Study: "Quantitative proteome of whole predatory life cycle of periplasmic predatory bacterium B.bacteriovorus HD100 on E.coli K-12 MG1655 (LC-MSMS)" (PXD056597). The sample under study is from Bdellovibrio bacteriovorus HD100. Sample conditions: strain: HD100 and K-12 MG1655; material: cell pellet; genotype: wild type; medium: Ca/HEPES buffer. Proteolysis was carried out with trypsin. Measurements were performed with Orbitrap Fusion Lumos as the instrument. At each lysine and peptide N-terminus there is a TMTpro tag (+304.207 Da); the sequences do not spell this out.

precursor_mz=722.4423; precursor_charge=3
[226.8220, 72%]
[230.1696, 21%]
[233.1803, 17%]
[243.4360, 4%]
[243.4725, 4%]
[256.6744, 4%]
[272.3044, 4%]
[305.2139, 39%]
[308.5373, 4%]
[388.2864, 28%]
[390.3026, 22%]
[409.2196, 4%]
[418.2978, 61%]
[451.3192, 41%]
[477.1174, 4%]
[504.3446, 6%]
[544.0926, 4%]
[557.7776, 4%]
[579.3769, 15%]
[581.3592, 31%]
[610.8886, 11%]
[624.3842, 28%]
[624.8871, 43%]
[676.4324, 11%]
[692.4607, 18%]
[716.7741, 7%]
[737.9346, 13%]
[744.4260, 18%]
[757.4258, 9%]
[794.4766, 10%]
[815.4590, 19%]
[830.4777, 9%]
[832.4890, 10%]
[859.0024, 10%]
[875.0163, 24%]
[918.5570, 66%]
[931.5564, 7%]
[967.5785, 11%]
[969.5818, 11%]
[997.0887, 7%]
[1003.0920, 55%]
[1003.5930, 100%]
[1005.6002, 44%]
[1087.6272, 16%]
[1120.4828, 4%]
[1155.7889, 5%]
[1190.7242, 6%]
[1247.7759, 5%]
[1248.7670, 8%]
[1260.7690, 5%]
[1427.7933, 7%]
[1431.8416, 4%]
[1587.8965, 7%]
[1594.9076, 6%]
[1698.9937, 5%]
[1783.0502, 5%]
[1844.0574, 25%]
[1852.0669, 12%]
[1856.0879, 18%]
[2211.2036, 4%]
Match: IYYAKPELQK (toss-up) / IYYAKPEIQK (toss-up)
Measured neutral mass: 2164.305 Da
Fragment matches (best match):
y1 451.3192
y2 579.3769
y3 692.4607
y5 918.5570
b1 418.2978
b2 581.3592
b3 744.4260
b4 815.4590
b5(2+) 624.3842
a1 390.3026
whole tag 305.2139
b5(2+) isotope 624.8871